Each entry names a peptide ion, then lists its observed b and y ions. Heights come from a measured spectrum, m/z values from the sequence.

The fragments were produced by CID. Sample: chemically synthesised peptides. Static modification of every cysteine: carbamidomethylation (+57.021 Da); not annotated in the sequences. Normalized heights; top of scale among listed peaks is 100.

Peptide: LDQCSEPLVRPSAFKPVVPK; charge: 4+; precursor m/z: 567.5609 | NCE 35
172.121 1 y3^2+
223.155 1 y6^3+
229.118 12 b2
244.166 8 y2
270.181 5 y5^2+
272.178 3 y7^3+
334.229 1 y6^2+
343.234 1 y3
357.177 8 b3
357.218 8 y10^3+
407.763 1 y7^2+
409.252 2 y11^3+
442.275 1 y12^3+
442.302 1 y4
443.281 1 y8^2+
517.208 8 b4
535.324 6 y10^2+
539.355 36 y5
555.335 11 y15^3+
584.345 1 y16^3+
599.798 3 b10^2+
604.240 3 b5
613.374 8 y11^2+
637.689 1 y17^3+
642.336 1 b17^3+
648.324 1 b11^2+
662.909 6 y12^2+
667.450 1 y6
675.359 79 b18^3+
691.840 1 b12^2+
707.710 11 b19^3+
719.451 100 y13^2+
727.359 2 b13^2+
733.282 5 b6
767.977 62 y14^2+
800.893 8 b14^2+
814.519 1 y7
830.335 1 b7
832.498 8 y15^2+
864.941 2 b15^2+
876.014 12 y16^2+
885.556 1 y8
913.467 1 b16^2+
943.419 1 b8
956.030 9 y17^2+
963.001 1 b17^2+
972.588 1 y9
1012.535 1 b18^2+
1042.487 1 b9
1069.641 1 y10
1077.572 1 y19^2+
1198.589 1 b10
1225.742 1 y11
1453.710 1 b13

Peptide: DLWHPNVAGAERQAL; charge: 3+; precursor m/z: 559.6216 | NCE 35
203.139 3 y2
229.118 4 b2
244.153 2 y4^2+
308.674 1 y5^2+
325.158 1 b5^2+
331.198 1 y3
344.193 4 y6^2+
372.704 7 y7^2+
382.180 3 b6^2+
408.222 5 y8^2+
415.198 2 b3
431.714 5 b7^2+
457.756 1 y9^2+
467.233 53 b8^2+
487.299 10 y4
495.743 20 b9^2+
514.778 5 y10^2+
531.262 32 b10^2+
552.257 3 b4
563.304 1 y11^2+
595.783 9 b11^2+
616.341 13 y5
631.834 3 y12^2+
649.309 1 b5
687.378 5 y6
724.873 33 y13^2+
737.863 17 b13^2+
744.400 31 y7
763.352 2 b6
773.381 100 b14^2+
781.415 1 y14^2+
815.437 2 y8
862.421 8 b7
914.505 1 y9
933.458 7 b8
990.479 2 b9
1028.548 1 y10
1061.516 1 b10
1125.601 1 y11

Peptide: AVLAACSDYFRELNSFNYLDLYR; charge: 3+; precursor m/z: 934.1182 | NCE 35
284.197 10 b3
338.182 4 y2
340.192 3 y5^2+
355.234 7 b4
426.271 22 b5
451.266 12 y3
552.280 14 y8^2+
566.293 30 y4
586.302 11 b6
595.796 6 y9^2+
673.334 11 b7
679.377 28 y5
692.322 49 b12^2+
709.359 15 y11^2+
748.864 15 b13^2+
842.441 49 y6
849.401 24 b15^2+
851.931 51 y13^2+
925.465 99 y14^2+
951.424 10 b9
956.484 46 y7
979.957 13 b17^2+
1006.997 13 y15^2+
1061.489 51 b18^2+
1064.510 20 y16^2+
1098.492 14 b10
1103.552 48 y8
1108.026 24 y17^2+
1118.031 37 b19^2+
1175.544 7 b20^2+
1188.042 100 y18^2+
1190.584 39 y9
1223.560 79 y19^2+
1232.086 10 b21^2+
1254.594 7 b11
1259.079 70 y20^2+
1304.627 56 y10
1313.618 16 b22^2+
1315.621 33 y21^2+
1383.636 16 b12
1417.711 4 y11
1496.720 14 b13
1546.754 7 y12
1610.763 6 b14
1697.795 1 b15
1844.864 2 b16

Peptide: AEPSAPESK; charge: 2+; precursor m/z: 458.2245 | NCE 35
147.113 3 y1
201.087 20 b2
234.145 4 y2
266.142 2 y5^2+
358.185 100 y7^2+
363.187 8 y3
385.172 5 b4
531.277 4 y5
618.309 4 y6
715.362 29 y7
769.336 1 b8
844.405 1 y8

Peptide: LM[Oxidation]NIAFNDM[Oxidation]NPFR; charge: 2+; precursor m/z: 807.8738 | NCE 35
261.127 5 b2
322.187 1 y2
375.170 13 b3
398.176 1 y6^2+
419.240 19 y3
455.198 1 y7^2+
488.254 20 b4
528.732 1 y8^2+
533.283 8 y4
559.291 10 b5
564.251 1 y9^2+
620.793 1 y10^2+
677.814 5 y11^2+
680.318 12 y5
706.359 10 b6
751.332 4 y12^2+
795.345 14 y6
820.402 3 b7
909.388 36 y7
935.429 7 b8
1056.457 50 y8
1082.464 3 b9
1127.494 100 y9
1196.507 13 b10
1240.578 8 y10
1293.560 1 b11
1354.621 21 y11
1440.629 5 b12

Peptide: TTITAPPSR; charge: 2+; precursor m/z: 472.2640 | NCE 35
175.119 3 y1
203.103 9 b2
228.632 1 y4^2+
262.151 1 y2
264.150 1 y5^2+
314.674 1 y6^2+
316.187 4 b3
359.204 1 y3
371.216 21 y7^2+
417.234 10 b4
421.740 1 y8^2+
456.257 100 y4
488.271 22 b5
527.294 22 y5
585.324 1 b6
628.341 41 y6
682.377 1 b7
741.425 22 y7
769.409 1 b8
842.473 1 y8

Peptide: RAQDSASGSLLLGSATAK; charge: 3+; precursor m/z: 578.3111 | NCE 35
195.621 1 y4^2+
218.150 3 y2
228.146 2 b2
236.119 1 b4^2+
239.137 1 y5^2+
315.154 2 b6^2+
319.198 8 y3
324.190 1 y7^2+
356.204 4 b3
358.670 4 b7^2+
380.732 4 y8^2+
387.180 2 b8^2+
390.235 10 y4
430.696 10 b9^2+
437.274 3 y9^2+
471.231 6 b4
477.267 18 y5
480.790 4 y10^2+
487.239 20 b10^2+
509.301 5 y11^2+
534.288 100 y6
543.781 85 b11^2+
552.817 10 y12^2+
558.263 24 b5
588.335 2 y13^2+
600.323 74 b12^2+
628.833 42 b13^2+
629.300 42 b6
631.851 12 y14^2+
647.372 31 y7
672.349 22 b14^2+
707.868 12 b15^2+
753.394 14 y16^2+
758.392 19 b16^2+
760.456 27 y8
788.912 6 y17^2+
793.910 13 b17^2+
860.386 4 b9
873.540 2 y9
960.572 2 y10
973.470 7 b10
1017.594 1 y11
1086.554 4 b11
1199.638 1 b12
1343.691 1 b14